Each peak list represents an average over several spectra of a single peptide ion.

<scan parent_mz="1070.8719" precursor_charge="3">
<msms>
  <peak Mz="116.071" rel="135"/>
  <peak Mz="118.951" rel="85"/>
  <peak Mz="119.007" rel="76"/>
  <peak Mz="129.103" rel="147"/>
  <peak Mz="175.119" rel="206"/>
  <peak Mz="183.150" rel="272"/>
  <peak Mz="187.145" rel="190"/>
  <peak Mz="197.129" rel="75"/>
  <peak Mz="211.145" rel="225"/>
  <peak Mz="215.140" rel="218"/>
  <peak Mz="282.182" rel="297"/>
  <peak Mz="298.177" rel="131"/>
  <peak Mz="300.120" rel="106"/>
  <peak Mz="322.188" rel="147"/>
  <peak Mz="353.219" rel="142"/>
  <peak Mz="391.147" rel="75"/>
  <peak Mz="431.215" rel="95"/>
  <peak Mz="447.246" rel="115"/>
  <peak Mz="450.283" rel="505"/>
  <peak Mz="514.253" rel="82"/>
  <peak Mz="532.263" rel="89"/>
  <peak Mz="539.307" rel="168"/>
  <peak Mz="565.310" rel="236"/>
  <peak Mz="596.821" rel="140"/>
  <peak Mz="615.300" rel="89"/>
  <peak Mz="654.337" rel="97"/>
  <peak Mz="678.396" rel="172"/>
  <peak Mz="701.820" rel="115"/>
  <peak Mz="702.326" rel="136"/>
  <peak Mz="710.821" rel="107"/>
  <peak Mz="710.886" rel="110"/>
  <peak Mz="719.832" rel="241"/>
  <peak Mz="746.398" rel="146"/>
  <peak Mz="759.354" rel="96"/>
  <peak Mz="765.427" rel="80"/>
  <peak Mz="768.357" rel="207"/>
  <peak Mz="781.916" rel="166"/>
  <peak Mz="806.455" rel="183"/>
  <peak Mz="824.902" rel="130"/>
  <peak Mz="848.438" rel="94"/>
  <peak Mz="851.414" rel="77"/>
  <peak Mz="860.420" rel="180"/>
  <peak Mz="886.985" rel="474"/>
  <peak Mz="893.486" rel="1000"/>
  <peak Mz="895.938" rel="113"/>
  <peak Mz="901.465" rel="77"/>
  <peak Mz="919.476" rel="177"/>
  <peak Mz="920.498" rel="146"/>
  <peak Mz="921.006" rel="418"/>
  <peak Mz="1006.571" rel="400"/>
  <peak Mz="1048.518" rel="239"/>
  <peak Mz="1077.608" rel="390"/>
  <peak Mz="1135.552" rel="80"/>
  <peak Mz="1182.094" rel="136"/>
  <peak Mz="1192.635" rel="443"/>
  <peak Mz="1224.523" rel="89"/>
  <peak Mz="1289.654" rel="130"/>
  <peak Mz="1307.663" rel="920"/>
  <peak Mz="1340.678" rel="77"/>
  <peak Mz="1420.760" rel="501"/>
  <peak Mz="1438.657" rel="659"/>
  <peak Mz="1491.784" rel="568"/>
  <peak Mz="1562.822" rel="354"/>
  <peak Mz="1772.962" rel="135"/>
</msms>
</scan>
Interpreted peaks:
175.119  y1 +R
322.188  y2 +F
450.283  y3 +K
565.310  y4 +D
678.396  y5 +I
806.455  y6 +Q
893.486  y7 +S
447.246  y7++
1006.571  y8 +I
1077.608  y9 +A
539.307  y9++
1192.635  y10 +D
596.821  y10++
1307.663  y11 +D
654.337  y11++
1491.784  y13 +AL
746.398  y13++
1562.822  y14 +A
781.916  y14++
1772.962  y16 +PL
886.985  y16++
1182.094  y22++
1289.654  y24++ +SK
215.140  b2 +LT
431.215  b4 +TD
532.263  b5 +T
848.438  b8 +TSK
919.476  b9 +A
1048.518  b10 +E
1135.552  b11 +S
1438.657  b14 +TSD
719.832  b14++
768.357  b15++ +P
824.902  b16++ +L
860.420  b17++ +A
895.938  b18++ +A
197.129  b2-H2O
298.177  b3-H2O
514.253  b5-H2O
615.300  b6-H2O
702.326  b7-H2O
901.465  b9-H2O
710.821  b14-H2O++
759.354  b15-H2O++
851.414  b17-H2O++
187.145  a2
183.150  PL-CO internal
211.145  PL internal
282.182  PLA internal
300.120  SDP internal
353.219  PLAA internal
391.147  STSD internal
First choice: LTTDTTSKAESTSDPLAALDDAISQIDKFR - 99%
Modified residues: none
Chemical formula: C136H224N36O53
Stretches of unproven order: L1-T2, T3-D4, S7-K8, T12-D14

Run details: Biological source: Escherichia coli. Dissociation method: HCD.